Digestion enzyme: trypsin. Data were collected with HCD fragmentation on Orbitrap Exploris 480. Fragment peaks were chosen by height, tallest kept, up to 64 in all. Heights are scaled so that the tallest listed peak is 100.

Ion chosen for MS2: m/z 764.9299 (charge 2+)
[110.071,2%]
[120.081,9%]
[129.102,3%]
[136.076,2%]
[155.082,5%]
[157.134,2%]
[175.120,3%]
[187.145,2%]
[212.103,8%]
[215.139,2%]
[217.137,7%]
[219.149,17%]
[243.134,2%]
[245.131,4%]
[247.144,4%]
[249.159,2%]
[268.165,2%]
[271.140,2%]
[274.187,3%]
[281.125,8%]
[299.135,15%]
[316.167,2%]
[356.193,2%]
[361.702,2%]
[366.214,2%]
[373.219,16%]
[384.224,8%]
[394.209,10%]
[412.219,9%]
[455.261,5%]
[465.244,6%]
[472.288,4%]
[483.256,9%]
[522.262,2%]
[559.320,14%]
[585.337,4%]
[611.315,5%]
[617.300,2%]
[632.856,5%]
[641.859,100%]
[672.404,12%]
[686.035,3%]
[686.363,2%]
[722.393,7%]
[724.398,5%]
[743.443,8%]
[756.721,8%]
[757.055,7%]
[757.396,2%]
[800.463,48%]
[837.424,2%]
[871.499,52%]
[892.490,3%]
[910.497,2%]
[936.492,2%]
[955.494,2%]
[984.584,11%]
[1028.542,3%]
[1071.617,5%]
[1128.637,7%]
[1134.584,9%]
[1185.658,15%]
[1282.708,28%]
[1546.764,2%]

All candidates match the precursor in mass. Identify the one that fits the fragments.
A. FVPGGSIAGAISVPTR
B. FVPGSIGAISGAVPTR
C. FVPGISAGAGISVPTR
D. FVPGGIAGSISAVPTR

Option: A; peptide: FVPGGSIAGAISVPTR.

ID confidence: 99%
Peaks accounted for: 120.081 immonium F | 155.082 int PG | 175.120 y1 | 212.103 int PGG | 219.149 a2 | 247.144 b2 | 299.135 int PGGS | 356.193 y3-NH3 | 373.219 y3 | 412.219 int PGGSI | 455.261 y4-NH3 | 472.288 y4 | 483.256 int PGGSIA | 559.320 y5 | 632.856 y14-H2O++ | 641.859 y14++ | 672.404 y6 | 743.443 y7 | 800.463 y8 | 871.499 y9 | 984.584 y10 | 1071.617 y11 | 1128.637 y12 | 1185.658 y13 | 1282.708 y14
Probable co-eluting peptide: MLATLEMPDSGHIRLNGADVVDHPELAR (4+, m/z 765.14): 245.131 b2 | 316.167 b3 | 585.337 y5 | 722.393 y6 | 837.424 y7 | 936.492 y8